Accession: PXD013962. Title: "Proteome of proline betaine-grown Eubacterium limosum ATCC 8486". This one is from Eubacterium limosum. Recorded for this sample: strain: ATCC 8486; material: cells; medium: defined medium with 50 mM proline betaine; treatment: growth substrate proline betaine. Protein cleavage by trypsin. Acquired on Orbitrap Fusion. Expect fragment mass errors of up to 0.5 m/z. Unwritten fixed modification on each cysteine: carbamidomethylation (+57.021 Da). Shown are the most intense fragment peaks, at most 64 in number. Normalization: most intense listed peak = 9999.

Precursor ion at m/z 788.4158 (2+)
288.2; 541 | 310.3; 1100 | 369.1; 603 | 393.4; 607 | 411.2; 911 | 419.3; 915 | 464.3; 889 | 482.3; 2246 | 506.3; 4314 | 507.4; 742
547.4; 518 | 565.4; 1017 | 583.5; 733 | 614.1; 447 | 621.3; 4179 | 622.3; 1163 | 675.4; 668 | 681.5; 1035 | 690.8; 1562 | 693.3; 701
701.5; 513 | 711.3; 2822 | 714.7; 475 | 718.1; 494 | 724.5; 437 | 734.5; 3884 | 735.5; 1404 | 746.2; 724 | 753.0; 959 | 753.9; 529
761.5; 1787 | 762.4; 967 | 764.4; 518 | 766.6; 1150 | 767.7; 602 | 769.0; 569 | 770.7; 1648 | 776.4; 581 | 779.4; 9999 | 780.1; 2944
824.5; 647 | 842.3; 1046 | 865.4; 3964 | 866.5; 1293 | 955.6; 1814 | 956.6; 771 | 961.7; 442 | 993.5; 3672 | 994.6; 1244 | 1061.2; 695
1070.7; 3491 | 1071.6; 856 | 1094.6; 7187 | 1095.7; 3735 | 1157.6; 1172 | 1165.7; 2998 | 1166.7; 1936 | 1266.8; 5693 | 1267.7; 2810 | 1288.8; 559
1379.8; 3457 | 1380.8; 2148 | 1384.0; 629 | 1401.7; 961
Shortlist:
#1 PVITATQMLDSMIR (0.99)
PTMs: none
Chemical formula: C67H118N18O21S2
Calculated monoisotopic mass: 1574.8160 Da
Precursor error: +0.6 ppm
Explained intensity: 80%
Cleavages seen: 12 of 13
From protein: Pyruvate kinase (B2M23_14070, A0AAC9QVP6)
Species: Eubacterium limosum
Peak labels: [(779.4, "prec-H2O^2"), (1094.6, "y9"), (1266.8, "y11"), (506.3, "y4"), (621.3, "y5"), (865.4, "y7"), (734.5, "y6"), (1095.7, "y9 iso1"), (993.5, "y8"), (1070.7, "b10"), (1379.8, "y12"), (1165.7, "y10"), (711.3, "b7"), (1267.7, "y11 iso1"), (482.3, "b5"), (1380.8, "y12 iso1"), (1166.7, "y10 iso1"), (955.6, "b9"), (735.5, "y6 iso1"), (866.5, "y7 iso1"), (994.6, "y8 iso1"), (1157.6, "b11"), (622.3, "y5 iso1"), (310.3, "b3"), (681.5, "y12-H2O^2"), (565.4, "b6-H2O"), (1401.7, "b13"), (419.3, "y3"), (411.2, "b4"), (464.3, "b5-H2O"), (1071.6, "b10 iso1"), (956.6, "b9 iso1"), (507.4, "y4 iso1"), (693.3, "b7-H2O"), (824.5, "b8-H2O"), (393.4, "b4-H2O"), (1288.8, "b12"), (288.2, "y2")]